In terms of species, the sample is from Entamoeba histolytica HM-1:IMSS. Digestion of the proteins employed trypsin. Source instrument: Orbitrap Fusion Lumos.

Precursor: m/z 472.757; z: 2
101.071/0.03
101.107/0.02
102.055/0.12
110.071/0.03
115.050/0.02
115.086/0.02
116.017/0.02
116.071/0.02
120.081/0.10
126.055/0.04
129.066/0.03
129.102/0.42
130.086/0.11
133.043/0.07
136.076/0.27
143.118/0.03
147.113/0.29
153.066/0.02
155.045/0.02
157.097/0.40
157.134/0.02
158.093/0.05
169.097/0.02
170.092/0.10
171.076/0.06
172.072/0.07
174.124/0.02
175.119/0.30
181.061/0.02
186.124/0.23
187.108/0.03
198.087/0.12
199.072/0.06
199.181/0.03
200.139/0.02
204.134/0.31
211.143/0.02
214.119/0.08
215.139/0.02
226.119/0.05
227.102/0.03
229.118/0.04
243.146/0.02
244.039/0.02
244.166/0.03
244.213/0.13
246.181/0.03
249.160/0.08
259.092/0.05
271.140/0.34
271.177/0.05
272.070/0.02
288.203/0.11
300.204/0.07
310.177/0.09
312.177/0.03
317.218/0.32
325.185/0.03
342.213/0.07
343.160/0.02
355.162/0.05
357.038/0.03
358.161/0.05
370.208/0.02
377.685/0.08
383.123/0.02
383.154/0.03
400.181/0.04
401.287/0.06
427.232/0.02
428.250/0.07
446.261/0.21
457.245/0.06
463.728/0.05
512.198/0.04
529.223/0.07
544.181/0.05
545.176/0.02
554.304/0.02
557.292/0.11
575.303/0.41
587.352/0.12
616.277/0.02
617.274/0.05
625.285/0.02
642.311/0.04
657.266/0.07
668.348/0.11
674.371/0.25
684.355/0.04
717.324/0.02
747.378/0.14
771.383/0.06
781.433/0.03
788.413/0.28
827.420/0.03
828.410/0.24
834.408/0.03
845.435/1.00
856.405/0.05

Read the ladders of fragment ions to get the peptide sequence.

The precursor has m/z 472.757 and charge 2+, which gives a neutral mass of 943.499 Da.

Reading from the C-terminal end, the y series starts at water plus a proton (19.018):
y1 147.113: +128.095 = K
y2 204.134: +57.021 = G
y3 317.218: +113.084 = L/I
y4 446.261: +129.043 = E
y5 575.303: +129.042 = E
y6 674.371: +99.068 = V
y7 788.413: +114.042 = N
y8 845.435: +57.022 = G
Step from the final y ion to the whole peptide (MH+): 99.07 = V

Starting from a proton (1.007), the b series reads from the N-terminus:
b ion 157.097: +156.090 = possibly R, or G + V
b ion 271.140: +114.043 = N
b ion 370.208: +99.068 = V

The sequence assigned to this spectrum is VGNVEELGK, and its computed mass is 943.497 Da. The ladders do not distinguish L from I.

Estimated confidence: secure, 99%
Fragment matches:
m/z 845.435: y8
m/z 129.102: a2
m/z 575.303: y5
m/z 157.097: b2
m/z 271.140: b3
m/z 317.218: y3
m/z 204.134: y2
m/z 147.113: y1
m/z 788.413: y7
m/z 674.371: y6
m/z 828.410: y8-NH3
m/z 186.124: y2-H2O
m/z 446.261: y4
m/z 102.055: imm E
m/z 130.086: y1-NH3
m/z 557.292: y5-H2O
m/z 214.119: internal-NV
m/z 428.250: y4-H2O
m/z 342.213: a4
m/z 172.072: internal-GN
m/z 771.383: y7-NH3
m/z 358.161: internal-VEE
m/z 259.092: internal-EE
m/z 400.181: internal-GNVE
m/z 229.118: internal-VE
m/z 827.420: y8-H2O
m/z 187.108: y2-NH3
m/z 370.208: b4
m/z 343.160: internal-NVE
m/z 101.107: imm K
m/z 243.146: a3